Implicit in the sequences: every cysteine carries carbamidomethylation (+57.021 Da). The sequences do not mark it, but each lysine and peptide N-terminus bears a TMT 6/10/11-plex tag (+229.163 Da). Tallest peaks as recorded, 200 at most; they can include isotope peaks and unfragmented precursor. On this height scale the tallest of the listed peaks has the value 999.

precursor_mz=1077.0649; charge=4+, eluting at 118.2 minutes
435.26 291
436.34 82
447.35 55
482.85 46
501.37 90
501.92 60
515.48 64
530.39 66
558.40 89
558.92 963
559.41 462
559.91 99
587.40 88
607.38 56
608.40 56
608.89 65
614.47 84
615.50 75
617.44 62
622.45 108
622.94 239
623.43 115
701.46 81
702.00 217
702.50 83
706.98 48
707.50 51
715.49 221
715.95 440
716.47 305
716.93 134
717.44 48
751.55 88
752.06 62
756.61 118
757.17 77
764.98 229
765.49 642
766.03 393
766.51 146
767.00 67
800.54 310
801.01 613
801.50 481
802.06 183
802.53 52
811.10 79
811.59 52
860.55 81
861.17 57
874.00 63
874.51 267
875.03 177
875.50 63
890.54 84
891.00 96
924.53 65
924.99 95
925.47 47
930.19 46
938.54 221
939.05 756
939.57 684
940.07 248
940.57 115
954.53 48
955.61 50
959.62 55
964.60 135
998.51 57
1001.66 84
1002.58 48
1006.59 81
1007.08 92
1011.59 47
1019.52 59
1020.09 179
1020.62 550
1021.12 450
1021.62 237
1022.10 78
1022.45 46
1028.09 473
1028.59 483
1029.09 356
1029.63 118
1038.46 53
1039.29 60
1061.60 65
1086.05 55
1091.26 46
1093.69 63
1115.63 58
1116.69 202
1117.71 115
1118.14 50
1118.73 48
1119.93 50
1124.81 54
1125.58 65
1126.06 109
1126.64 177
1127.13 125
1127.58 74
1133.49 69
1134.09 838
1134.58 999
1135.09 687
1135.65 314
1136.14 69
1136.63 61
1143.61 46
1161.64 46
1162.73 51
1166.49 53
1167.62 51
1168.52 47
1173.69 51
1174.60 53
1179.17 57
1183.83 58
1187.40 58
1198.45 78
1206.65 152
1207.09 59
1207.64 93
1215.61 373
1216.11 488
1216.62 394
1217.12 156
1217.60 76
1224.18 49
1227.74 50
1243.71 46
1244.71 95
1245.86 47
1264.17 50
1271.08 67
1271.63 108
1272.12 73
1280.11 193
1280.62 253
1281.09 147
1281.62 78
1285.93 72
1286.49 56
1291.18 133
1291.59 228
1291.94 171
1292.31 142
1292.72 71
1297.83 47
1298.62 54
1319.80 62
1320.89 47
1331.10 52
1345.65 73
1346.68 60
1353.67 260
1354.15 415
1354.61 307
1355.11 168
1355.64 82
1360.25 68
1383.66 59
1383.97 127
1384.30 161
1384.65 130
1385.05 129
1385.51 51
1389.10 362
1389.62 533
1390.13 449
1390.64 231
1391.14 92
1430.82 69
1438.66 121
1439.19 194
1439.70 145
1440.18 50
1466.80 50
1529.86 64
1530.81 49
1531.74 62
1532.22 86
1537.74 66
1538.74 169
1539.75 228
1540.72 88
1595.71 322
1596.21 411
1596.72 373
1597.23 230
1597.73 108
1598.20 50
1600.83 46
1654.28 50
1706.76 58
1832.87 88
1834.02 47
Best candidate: SVKVENGAWVAFEYPDFQGQQFILEKGDYPR (near certain)
Chemical formula: C192[13C]12H301N44[15N]3O55 | Monoisotopic mass: 4304.2515 Da | Error: -4.9 ppm | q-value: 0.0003 | Source protein: Beta-crystallin A2 (CRYBA2, P26444) | Species: Bos taurus | Neutral mass: 4304.230 Da
Peaks accounted for: 435.26 -> y3, 436.34 -> y3 13C, 501.37 -> b5^2+, 558.40 -> b6^2+, 607.38 -> y5, 622.45 -> b8^2+, 715.49 -> b9^2+, 764.98 -> b10^2+, 800.54 -> b11^2+, 890.54 -> y13^2+, 938.54 -> b13^2+, 964.60 -> y6, 1001.66 -> b5, 1002.58 -> b5 13C, 1020.09 -> b14^2+, 1028.09 -> y15^2+, 1093.69 -> y7, 1115.63 -> b6, 1126.06 -> b16^2+, 1134.58 -> y17^2+, 1206.65 -> y8, 1216.11 -> y18^2+, 1243.71 -> b8, 1280.62 -> y19^2+, 1292.31 -> b19^2+, 1319.80 -> y9, 1320.89 -> y9 13C, 1354.15 -> y20^2+, 1389.62 -> y21^2+, 1439.19 -> y22^2+, 1466.80 -> y10, 1532.22 -> y23^2+, 1596.21 -> y25^2+

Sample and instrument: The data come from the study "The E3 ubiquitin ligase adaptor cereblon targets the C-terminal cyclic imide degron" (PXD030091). The study's record names Homo sapiens and Bos taurus. Conditions of this sample: material: eye lens; extract: tryptic peptides, high-pH reversed-phase fraction; fraction: 4. The protease here was trypsin. Acquisition: CID on Orbitrap Fusion Lumos. Expect fragment mass errors of up to 0.5 m/z.